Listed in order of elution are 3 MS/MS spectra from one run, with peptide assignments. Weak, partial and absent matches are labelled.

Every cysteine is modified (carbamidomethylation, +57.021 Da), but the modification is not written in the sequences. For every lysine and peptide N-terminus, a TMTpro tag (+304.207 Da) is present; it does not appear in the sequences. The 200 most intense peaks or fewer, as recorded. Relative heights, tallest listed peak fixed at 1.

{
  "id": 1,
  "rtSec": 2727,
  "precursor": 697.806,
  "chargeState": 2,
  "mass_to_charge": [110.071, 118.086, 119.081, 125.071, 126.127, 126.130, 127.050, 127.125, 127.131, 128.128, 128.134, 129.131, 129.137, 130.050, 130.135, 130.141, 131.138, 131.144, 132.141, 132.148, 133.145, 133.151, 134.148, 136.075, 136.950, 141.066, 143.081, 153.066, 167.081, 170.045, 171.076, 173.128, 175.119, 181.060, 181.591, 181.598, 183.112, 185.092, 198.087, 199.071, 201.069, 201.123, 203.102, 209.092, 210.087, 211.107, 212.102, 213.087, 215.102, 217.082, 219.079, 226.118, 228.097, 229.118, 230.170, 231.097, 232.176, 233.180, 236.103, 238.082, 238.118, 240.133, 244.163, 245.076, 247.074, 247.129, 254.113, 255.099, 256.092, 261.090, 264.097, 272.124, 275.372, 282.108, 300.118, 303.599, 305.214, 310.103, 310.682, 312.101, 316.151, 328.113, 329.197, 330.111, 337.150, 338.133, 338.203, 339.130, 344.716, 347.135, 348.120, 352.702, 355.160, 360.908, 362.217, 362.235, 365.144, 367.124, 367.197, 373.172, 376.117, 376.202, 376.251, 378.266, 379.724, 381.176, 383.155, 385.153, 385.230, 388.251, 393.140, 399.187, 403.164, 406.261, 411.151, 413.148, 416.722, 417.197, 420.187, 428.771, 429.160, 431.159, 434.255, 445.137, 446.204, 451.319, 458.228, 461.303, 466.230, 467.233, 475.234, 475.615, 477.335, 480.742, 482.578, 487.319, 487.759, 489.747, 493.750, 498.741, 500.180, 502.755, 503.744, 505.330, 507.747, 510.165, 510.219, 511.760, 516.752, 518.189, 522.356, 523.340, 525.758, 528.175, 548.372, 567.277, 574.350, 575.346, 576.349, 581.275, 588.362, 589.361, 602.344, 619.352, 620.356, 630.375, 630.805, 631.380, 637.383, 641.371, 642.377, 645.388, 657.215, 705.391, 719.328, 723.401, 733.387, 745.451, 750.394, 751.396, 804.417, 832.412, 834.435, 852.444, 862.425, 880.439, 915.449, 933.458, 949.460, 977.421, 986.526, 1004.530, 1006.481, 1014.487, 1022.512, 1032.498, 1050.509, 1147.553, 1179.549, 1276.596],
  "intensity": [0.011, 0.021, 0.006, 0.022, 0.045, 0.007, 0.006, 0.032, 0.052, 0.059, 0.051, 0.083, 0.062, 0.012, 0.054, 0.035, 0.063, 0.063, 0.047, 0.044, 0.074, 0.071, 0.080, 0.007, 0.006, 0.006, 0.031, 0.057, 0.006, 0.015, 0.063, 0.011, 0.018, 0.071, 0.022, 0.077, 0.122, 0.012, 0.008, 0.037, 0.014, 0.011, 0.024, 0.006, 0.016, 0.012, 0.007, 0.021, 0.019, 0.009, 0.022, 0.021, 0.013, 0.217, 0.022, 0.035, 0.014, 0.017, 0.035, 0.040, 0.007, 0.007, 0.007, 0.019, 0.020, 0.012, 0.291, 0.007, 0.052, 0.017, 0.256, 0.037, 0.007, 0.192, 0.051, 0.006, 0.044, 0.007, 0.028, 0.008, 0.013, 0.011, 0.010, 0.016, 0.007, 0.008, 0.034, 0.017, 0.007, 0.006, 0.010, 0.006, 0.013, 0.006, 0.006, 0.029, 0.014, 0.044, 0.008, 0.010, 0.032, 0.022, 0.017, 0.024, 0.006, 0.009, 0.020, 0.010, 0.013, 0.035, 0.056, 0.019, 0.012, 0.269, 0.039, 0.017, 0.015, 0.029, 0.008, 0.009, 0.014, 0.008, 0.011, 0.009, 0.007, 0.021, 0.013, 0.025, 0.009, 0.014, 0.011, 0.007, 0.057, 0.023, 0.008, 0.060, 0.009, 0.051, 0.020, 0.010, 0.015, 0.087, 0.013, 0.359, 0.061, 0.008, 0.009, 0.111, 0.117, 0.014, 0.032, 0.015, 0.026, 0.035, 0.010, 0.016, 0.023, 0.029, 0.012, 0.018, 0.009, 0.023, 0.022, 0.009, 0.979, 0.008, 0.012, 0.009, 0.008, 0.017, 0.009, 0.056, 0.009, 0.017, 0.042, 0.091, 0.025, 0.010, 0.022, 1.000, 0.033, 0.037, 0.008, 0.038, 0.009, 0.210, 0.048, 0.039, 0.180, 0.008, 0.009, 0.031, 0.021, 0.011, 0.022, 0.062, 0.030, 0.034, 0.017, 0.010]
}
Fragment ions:
118.086  y_1+ +V
247.129  y_2+ +E
406.261  b_1+ +T
505.330  b_2+ +V
620.356  b_3+ +D
751.396  b_4+ +M
880.439  b_5+ +E
229.118  y_2-H2O+
417.197  y_4-H3PO4+
487.319  b_2-H2O+
602.344  b_3-H2O+
733.387  b_4-H2O+
862.425  b_5-H2O+
949.460  b_6-H3PO4+
1050.509  b_7-H3PO4+
1179.549  b_8-H3PO4+
378.266  a_1+
477.335  a_2+
723.401  a_4+
852.444  a_5+
203.102  int TE-CO
213.087  int TE-H2O
215.102  int VD
219.079  int DM-CO
231.097  int TE
247.074  int DM
261.090  int ME
376.117  int DME
305.214  intact tag
126.127  reporter ion
126.130  reporter ion
127.125  reporter ion
127.131  reporter ion
128.128  reporter ion
128.134  reporter ion
129.131  reporter ion
129.137  reporter ion
130.135  reporter ion
130.141  reporter ion
131.138  reporter ion
131.144  reporter ion
132.141  reporter ion
132.148  reporter ion
133.145  reporter ion
133.151  reporter ion
134.148  reporter ion
Match: TVDMES[+79.9663]TEV
Assignment confidence: 0.90
Also possible: TVDMEST[+79.9663]EV (0.10)
Too few site-determining ions to place the modification firmly.
Monoisotopic mass: 1393.6009 Da; Protein match: Alpha-S2-casein (CSN1S2, P02663); Organism: Bos taurus

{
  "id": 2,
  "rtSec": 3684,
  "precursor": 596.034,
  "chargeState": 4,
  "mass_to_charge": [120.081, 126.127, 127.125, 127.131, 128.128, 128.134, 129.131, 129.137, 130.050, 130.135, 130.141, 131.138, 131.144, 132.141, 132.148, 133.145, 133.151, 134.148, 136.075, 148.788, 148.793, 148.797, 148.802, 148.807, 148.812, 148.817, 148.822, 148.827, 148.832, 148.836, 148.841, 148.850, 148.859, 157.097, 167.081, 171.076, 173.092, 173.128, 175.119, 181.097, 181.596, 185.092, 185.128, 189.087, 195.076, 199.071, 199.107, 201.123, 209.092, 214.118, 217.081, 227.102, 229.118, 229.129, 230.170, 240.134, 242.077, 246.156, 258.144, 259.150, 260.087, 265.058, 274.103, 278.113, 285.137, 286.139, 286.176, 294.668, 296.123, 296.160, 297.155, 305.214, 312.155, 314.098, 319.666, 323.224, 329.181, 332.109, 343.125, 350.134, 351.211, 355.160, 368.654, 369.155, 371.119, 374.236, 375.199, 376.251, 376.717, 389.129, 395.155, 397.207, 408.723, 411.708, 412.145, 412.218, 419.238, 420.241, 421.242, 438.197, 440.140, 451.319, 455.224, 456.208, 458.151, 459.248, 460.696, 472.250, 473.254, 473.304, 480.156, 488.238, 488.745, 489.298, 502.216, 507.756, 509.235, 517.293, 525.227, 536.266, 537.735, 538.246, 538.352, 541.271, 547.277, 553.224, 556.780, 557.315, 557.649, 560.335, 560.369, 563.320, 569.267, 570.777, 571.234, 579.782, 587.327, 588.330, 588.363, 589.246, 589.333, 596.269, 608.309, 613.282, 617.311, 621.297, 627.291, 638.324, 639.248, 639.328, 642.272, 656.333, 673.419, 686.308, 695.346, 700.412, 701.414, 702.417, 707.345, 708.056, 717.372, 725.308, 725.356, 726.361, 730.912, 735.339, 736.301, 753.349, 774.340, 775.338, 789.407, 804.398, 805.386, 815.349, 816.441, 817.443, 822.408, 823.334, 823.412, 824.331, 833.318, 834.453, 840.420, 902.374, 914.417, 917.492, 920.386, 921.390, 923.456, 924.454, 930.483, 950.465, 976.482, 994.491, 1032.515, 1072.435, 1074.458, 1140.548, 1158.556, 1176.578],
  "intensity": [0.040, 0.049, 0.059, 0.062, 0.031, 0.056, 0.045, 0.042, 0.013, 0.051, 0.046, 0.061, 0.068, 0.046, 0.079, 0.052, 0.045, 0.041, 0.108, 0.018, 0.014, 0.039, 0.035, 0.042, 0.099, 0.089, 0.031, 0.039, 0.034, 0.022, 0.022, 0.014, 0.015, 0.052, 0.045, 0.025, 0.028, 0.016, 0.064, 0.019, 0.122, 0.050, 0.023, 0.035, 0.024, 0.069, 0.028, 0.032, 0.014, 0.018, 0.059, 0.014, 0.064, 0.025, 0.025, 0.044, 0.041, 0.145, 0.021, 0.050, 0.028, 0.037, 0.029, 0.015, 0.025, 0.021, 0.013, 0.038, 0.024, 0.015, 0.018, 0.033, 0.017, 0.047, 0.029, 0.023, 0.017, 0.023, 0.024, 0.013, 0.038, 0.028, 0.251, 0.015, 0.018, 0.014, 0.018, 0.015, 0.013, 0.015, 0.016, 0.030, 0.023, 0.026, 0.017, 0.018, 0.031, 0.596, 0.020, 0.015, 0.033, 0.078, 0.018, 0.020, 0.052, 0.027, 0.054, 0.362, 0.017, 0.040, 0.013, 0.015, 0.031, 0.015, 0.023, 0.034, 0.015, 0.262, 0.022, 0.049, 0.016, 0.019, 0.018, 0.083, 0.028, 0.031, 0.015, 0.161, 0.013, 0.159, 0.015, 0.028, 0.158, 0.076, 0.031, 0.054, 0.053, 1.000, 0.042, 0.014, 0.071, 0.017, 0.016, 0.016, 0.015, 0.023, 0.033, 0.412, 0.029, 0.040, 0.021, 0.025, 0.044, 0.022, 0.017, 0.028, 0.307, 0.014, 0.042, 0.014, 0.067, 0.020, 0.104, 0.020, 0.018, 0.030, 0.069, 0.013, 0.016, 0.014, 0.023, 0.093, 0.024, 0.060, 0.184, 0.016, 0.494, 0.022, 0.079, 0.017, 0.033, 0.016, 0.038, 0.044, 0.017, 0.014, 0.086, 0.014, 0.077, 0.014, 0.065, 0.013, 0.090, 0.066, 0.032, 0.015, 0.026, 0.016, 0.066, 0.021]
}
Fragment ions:
175.119  y_1+ +R
246.156  y_2+ +A
375.199  y_3+ +E
472.250  y_4+ +P
639.248  y_5+ +S[+79.9663]
736.301  y_6+ +P
368.654  y_6++
823.334  y_7+ +S
920.386  y_8+ +P
460.696  y_8++
420.241  b_1+ +D
517.293  b_2+ +P
588.330  b_3+ +A
701.414  b_4+ +L
816.441  b_5+ +D
917.492  b_6+ +T
1032.515  b_7+ +N[+0.9840]
1176.578  b_9+ +GS
229.129  y_2-NH3+
455.224  y_4-NH3+
541.271  y_5-H3PO4+
638.324  y_6-H3PO4+
319.666  y_6-H3PO4++
725.356  y_7-H3PO4+
822.408  y_8-H3PO4+
902.374  y_8-H2O+
411.708  y_8-H3PO4++
923.456  y_9-H3PO4+
502.216  y_9-H2O++
994.491  y_10-H3PO4+
1074.458  y_10-H2O+
537.735  y_10-H2O++
774.340  y_15-H2O++
1158.556  b_9-H2O+
489.298  a_2+
560.335  a_3+
673.419  a_4+
157.097  int PS-CO
167.081  int PS-H2O
173.092  int AT
173.128  int SL-CO
181.097  int TP-H2O
185.092  int PS
185.128  int AL
189.087  int DT-CO
199.071  int DT-H2O
199.107  int TP
201.123  int SL
209.092  int PE-H2O
217.081  int DT
227.102  int PE
229.118  int LD
240.134  int GSL-H2O
242.077  int N[+0.9840]GS-H2O
258.144  int GSL
260.087  int N[+0.9840]GS
265.058  int PS[+79.9663]
274.103  int TN[+0.9840]G
286.139  int TPS
286.176  int LAT
314.098  int DTN[+0.9840]-H2O
329.181  int GSLA
332.109  int DTN[+0.9840]
389.129  int DTN[+0.9840]G
397.207  int PALD
613.282  int PALDTN[+0.9840]
305.214  intact tag
126.127  reporter ion
127.125  reporter ion
127.131  reporter ion
128.128  reporter ion
128.134  reporter ion
129.131  reporter ion
129.137  reporter ion
130.135  reporter ion
130.141  reporter ion
131.138  reporter ion
131.144  reporter ion
132.141  reporter ion
132.148  reporter ion
133.145  reporter ion
133.151  reporter ion
134.148  reporter ion
369.155  y_6++ M+1
421.242  b_1+ M+1
473.254  y_4+ M+1
589.333  b_3+ M+1
639.328  y_6-H3PO4+ M+1
702.417  b_4+ M+1
726.361  y_7-H3PO4+ M+1
817.443  b_5+ M+1
823.412  y_8-H3PO4+ M+1
824.331  y_7+ M+1
921.390  y_8+ M+1
924.454  y_9-H3PO4+ M+1
Match: DPALDTN[+0.9840]GSLATPSPS[+79.9663]PEAR
Assignment confidence: 0.90
Monoisotopic mass: 2380.1120 Da; Protein match: LIM domain-binding protein 3 (Ldb3, Q9JKS4); Organism: Mus musculus

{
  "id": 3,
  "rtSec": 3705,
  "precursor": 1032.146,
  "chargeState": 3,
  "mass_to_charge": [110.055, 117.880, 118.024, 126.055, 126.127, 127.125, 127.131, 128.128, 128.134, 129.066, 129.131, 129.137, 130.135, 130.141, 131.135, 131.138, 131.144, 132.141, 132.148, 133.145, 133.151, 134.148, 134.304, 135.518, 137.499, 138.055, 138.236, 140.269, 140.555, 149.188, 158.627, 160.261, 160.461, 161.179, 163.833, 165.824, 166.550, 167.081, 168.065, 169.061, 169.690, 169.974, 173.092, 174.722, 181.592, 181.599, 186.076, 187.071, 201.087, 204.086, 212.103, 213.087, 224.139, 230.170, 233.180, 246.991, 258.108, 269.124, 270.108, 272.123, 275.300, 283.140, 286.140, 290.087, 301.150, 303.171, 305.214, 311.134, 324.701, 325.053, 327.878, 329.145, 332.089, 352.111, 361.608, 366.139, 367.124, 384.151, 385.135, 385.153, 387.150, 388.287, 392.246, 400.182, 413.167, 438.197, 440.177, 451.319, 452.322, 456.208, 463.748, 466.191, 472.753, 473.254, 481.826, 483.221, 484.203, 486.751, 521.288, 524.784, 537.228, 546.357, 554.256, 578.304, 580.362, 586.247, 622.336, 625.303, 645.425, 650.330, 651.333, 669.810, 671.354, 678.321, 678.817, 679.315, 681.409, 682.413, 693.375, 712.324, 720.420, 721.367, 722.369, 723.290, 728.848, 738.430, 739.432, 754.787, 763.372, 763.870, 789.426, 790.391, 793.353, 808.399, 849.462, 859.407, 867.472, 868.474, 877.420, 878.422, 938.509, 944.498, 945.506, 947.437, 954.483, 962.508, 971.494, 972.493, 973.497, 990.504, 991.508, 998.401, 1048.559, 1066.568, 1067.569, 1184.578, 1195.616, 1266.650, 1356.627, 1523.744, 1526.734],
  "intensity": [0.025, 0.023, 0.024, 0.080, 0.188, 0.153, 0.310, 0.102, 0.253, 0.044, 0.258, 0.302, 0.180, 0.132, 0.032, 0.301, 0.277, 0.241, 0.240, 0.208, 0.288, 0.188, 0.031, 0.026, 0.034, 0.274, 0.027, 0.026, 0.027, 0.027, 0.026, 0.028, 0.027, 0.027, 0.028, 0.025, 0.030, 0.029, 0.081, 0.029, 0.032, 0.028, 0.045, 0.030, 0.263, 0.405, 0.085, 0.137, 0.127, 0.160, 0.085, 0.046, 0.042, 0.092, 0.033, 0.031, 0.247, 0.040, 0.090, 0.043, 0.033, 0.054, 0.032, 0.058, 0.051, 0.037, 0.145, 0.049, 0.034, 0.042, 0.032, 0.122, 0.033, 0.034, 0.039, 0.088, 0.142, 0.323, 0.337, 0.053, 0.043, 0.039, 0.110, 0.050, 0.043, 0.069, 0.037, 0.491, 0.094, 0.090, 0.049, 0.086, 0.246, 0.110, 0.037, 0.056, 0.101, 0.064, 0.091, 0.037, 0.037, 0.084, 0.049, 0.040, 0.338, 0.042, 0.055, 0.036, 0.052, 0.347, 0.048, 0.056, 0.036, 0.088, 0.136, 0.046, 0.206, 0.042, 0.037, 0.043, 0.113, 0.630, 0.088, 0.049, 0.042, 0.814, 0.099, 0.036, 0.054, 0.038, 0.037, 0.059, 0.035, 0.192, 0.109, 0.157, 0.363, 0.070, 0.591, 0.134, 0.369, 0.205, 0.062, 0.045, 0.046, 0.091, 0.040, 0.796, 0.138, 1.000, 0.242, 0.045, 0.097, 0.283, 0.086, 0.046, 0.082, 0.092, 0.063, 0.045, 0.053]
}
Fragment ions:
451.319  y_1+ +K
580.362  y_2+ +E
681.409  y_3+ +T
738.430  y_4+ +G
867.472  y_5+ +E
938.509  y_6+ +A
1066.568  y_8+ +GA
1195.616  y_9+ +E
1266.650  y_10+ +A
1523.744  y_13+ +AGE
392.246  b_1+ +S
521.288  b_2+ +E
650.330  b_3+ +E
721.367  b_4+ +A
808.399  b_5+ +S
720.420  y_4-H2O+
849.462  y_5-H2O+
1048.559  y_8-H2O+
524.784  y_8-H2O++
790.391  b_5-H2O+
877.420  b_6-H3PO4+
990.504  b_7-H3PO4+
622.336  a_3+
693.375  a_4+
129.066  int AG
169.061  int GE-H2O
173.092  int EA-CO
187.071  int GE
201.087  int EA
213.087  int PN[+0.9840]
258.108  int AGE
270.108  int PN[+0.9840]G
272.123  int GDV
286.140  int DVA
329.145  int AGEA
385.135  int PN[+0.9840]GD
387.150  int N[+0.9840]GDV
484.203  int PN[+0.9840]GDV
305.214  intact tag
126.127  reporter ion
127.125  reporter ion
127.131  reporter ion
128.128  reporter ion
128.134  reporter ion
129.131  reporter ion
129.137  reporter ion
130.135  reporter ion
130.141  reporter ion
131.135  reporter ion
131.138  reporter ion
131.144  reporter ion
132.141  reporter ion
132.148  reporter ion
133.145  reporter ion
133.151  reporter ion
134.148  reporter ion
452.322  y_1+ M+1
651.333  b_3+ M+1
682.413  y_3+ M+1
722.369  b_4+ M+1
739.432  y_4+ M+1
868.474  y_5+ M+1
878.422  b_6-H3PO4+ M+1
991.508  b_7-H3PO4+ M+1
1067.569  y_8+ M+1
Match: SEEASS[+79.9663]LPN[+0.9840]GDVAGEAEGAAEGTEK
Assignment confidence: 0.75
Also possible: SEEASS[+79.9663]LPNGDVAGEAEGAAEGTEK isolated at M+1 (0.15)
The extra dalton could be deamidation or an isotope peak.
Protein match: SH3 domain-binding glutamic acid-rich protein (Sh3bgr, Q9WUZ7); Organism: Mus musculus

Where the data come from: Sample origin: Mus musculus. The sample: strain: Collaborative Cross strains (mixed in multiplex); material: heart; treatment: fasted 6 hours; extract: Fe-NTA phosphopeptide enrichment; multiplexed samples: male and female mice of 58 Collaborative Cross strains plus pooled reference. Enzyme used for proteolysis: trypsin. MS/MS fragmentation: HCD.